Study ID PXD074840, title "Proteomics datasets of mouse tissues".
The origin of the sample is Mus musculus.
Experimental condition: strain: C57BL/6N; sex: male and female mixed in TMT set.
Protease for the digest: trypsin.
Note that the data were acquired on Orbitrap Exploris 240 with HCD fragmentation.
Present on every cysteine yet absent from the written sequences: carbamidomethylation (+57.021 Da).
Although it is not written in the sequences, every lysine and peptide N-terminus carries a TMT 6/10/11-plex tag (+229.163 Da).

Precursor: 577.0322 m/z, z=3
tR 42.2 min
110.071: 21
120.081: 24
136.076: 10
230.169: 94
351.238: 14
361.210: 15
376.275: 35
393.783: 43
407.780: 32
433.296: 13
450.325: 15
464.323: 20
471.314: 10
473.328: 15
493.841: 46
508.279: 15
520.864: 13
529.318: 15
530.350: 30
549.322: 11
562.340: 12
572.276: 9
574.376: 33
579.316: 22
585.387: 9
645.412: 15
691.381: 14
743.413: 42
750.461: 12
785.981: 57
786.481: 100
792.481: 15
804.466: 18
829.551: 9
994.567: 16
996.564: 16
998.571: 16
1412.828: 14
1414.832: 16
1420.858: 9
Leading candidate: GLEVDVKGPK 0.99
Share of listed intensity explained: 29%; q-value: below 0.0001; Protein match: AHNAK nucleoprotein (Ahnak, E9Q616); Residues: 606-615; Species: Mus musculus; Observed mass: 1728.075 Da
Assignments: whole tag = 230.169 | y_5^2 = 493.841 | b_5 = 743.413 | y_1 = 376.275 | y_3 = 530.350 | y_2 = 473.328 | b_3 = 529.318